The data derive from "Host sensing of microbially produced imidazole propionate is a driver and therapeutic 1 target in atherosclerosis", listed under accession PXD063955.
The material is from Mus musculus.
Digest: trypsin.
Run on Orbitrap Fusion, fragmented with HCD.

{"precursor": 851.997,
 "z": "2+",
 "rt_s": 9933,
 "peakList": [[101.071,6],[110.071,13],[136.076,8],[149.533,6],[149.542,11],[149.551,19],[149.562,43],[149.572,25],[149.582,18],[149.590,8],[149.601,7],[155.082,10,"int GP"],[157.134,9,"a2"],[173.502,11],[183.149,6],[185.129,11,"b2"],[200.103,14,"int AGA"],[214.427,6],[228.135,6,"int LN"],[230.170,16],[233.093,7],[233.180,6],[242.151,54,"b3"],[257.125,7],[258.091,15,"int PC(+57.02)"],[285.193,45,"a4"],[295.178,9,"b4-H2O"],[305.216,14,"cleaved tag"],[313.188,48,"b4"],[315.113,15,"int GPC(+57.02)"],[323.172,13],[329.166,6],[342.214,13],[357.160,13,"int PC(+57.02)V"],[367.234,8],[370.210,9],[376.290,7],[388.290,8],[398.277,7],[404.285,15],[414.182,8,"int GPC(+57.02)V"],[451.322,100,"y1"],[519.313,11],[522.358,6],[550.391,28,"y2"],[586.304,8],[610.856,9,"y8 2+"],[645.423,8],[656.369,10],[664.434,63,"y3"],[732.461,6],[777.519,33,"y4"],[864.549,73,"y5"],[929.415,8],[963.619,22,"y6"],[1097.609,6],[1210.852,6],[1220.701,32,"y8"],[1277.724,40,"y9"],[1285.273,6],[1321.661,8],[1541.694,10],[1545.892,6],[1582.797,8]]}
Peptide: IAGAIGPC(+57.02)VSLNVK(+304.21)
Chance of being right: 99%
Mods: carbamidomethylation on C8 and a TMTpro tag on K14
Calculated monoisotopic mass: 1701.9772 Da
Explained intensity: 62%
Bond coverage: 11 of 13
Organism: Mus musculus
Observed mass: 1701.979 Da
Residues whose order the peaks leave open: I1-A2, P7-C8